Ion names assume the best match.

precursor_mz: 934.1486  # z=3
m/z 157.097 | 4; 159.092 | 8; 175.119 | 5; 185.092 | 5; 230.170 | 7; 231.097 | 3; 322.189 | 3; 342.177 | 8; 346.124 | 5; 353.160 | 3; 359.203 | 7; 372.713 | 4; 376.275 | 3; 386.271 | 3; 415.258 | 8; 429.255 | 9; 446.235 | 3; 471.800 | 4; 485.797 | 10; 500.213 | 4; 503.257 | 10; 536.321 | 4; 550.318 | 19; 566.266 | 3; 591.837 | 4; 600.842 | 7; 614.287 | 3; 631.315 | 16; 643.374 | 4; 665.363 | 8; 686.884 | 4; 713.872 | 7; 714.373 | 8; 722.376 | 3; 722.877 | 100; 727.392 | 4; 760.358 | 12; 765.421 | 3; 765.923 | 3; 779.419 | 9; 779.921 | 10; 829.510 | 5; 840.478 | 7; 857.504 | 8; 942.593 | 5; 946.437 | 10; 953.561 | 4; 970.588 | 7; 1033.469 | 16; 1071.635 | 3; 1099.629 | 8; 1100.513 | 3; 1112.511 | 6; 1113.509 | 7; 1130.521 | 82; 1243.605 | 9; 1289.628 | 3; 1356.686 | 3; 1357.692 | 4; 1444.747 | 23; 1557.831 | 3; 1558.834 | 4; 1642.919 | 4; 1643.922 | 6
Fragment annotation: [(175.119, "y(1) +R"), (359.203, "y(3) +PS"), (446.235, "y(4) +S"), (503.257, "y(5) +G"), (631.315, "y(6) +Q"), (760.358, "y(7) +E"), (946.437, "y(8) +W"), (1033.469, "y(9) +S"), (1130.521, "y(10) +P"), (1243.605, "y(11) +L"), (1356.686, "y(12) +L"), (386.271, "b(1) +[+229.1629]-R"), (643.374, "b(3) +QE"), (322.189, "b(3)++"), (372.713, "b(4)++ +T"), (857.504, "b(5) +L"), (429.255, "b(5)++"), (970.588, "b(6) +I"), (485.797, "b(6)++"), (1099.629, "b(7) +E"), (550.318, "b(7)++"), (600.842, "b(8)++ +T"), (665.363, "b(9)++ +E"), (1444.747, "b(10) +D"), (722.877, "b(10)++"), (1557.831, "b(11) +L"), (779.419, "b(11)++"), (342.177, "y(3)-NH3"), (614.287, "y(6)-NH3"), (1112.511, "y(10)-H2O"), (727.392, "b(4)-NH3"), (840.478, "b(5)-NH3"), (953.561, "b(6)-NH3"), (591.837, "b(8)-H2O++"), (713.872, "b(10)-H2O++"), (829.510, "a(5)"), (942.593, "a(6)"), (1071.635, "a(7)"), (157.097, "internal PS-CO"), (185.092, "internal PS"), (231.097, "internal ET"), (346.124, "internal TED"), (500.213, "internal PSWE"), (159.092, "imm(W)"), (230.170, "cleaved tag"), (714.373, "b(10)-H2O++ isotope"), (779.921, "b(11)++ isotope"), (1113.509, "y(10)-H2O isotope"), (1357.692, "y(12) isotope"), (1558.834, "b(11) isotope")]
Rank 1: [+229.1629]-RQETLIETEDLLPSWEQGSPSR (confidence 0.99)
Modified residues: a TMT 6/10/11-plex tag on the N-terminus
Molecular formula: C118[13C]4H195N32[15N]O42
Matched intensity: 91%
Backbone bonds with an ion: 19 of 21
Species: Drosophila melanogaster
Observed mass: 2799.424 Da
Residues whose order the peaks leave open: Q2-E3, P20-S21

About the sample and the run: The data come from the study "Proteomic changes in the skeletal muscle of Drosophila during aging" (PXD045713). In terms of species, the sample is from Drosophila melanogaster. Sample conditions: run type: fraction series; strain: w1118; material: thorax (skeletal muscle), male; mixed conditions: age 1 week and 8 weeks; fraction: 9. Proteins were subjected to digestion with trypsin. Acquisition details: instrument Orbitrap Fusion, fragmentation HCD.